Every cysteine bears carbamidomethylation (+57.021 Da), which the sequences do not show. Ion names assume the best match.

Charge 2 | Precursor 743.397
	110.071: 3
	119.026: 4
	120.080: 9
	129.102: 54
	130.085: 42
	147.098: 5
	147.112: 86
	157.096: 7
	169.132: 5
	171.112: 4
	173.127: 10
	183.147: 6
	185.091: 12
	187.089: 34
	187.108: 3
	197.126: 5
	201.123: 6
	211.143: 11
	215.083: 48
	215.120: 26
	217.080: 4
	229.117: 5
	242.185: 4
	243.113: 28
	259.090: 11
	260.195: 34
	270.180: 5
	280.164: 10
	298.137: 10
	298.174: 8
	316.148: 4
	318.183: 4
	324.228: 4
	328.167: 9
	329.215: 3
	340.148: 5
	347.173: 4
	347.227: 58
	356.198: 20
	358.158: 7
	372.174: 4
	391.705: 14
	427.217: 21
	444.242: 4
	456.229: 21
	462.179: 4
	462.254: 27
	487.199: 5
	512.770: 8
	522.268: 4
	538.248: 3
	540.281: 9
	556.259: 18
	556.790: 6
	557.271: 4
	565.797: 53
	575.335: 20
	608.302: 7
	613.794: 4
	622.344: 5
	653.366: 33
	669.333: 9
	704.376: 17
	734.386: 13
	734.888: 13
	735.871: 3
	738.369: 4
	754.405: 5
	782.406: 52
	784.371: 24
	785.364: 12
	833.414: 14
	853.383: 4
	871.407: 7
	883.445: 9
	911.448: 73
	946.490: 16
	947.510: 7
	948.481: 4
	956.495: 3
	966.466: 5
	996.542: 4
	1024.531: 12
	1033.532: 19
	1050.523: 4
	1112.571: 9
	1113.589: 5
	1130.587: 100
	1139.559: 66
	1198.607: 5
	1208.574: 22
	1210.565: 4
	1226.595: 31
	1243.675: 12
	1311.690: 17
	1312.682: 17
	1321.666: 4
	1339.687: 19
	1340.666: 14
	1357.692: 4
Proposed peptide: none found

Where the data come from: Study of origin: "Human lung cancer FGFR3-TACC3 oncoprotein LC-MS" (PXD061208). The sample was taken from Homo sapiens. Conditions of this sample: strain: A549; material: cell lysate immunoprecipitate; extract: anti-FLAG immunoprecipitation. Protein cleavage by trypsin. Fragment spectra were generated by HCD and measured on Orbitrap Exploris 480.